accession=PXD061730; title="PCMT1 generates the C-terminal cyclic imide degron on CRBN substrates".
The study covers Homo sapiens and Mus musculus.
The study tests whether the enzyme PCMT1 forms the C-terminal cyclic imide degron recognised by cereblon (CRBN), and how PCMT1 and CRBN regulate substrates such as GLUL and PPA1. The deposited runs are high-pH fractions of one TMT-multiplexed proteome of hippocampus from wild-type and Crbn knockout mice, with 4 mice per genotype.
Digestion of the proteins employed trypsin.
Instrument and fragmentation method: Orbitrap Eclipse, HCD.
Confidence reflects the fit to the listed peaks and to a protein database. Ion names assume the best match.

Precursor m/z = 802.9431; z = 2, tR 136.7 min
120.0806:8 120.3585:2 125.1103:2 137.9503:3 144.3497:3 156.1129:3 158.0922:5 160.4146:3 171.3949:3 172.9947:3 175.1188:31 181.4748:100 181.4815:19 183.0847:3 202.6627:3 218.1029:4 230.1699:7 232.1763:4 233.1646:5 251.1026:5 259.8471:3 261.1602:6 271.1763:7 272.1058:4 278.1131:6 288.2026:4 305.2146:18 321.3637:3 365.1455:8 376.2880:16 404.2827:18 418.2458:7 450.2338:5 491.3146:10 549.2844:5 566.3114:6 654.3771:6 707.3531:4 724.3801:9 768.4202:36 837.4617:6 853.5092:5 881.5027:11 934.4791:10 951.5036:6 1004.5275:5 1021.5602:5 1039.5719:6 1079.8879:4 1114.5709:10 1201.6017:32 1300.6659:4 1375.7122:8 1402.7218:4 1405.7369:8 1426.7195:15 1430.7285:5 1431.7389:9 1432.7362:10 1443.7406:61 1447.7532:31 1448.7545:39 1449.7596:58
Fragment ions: 120.0806 imm(F) | 158.0922 y1-17 | 175.1188 y1 | 271.1763 y2-17 | 288.2026 y2 | 305.2146 cleaved tag | 365.1455 internal-SYN | 376.2880 a1 | 404.2827 b1 | 418.2458 y3-17 | 491.3146 b2 | 549.2844 y4-17 | 566.3114 y4 | 654.3771 b3 | 707.3531 y6-17 | 724.3801 y6 | 768.4202 b4 | 837.4617 y7 | 853.5092 a5 | 881.5027 b5 | 934.4791 y8-17 | 951.5036 y8 | 1021.5602 b7-18 | 1039.5719 b7 | 1114.5709 y9 | 1201.6017 y10 | 1300.6659 b9-17
Shortlist:
- (+304.21)-VSYNIGTMFLR	confident
Precursor error: -0.0 ppm
Share of listed intensity explained: 39%
Neutral mass: 1603.872 Da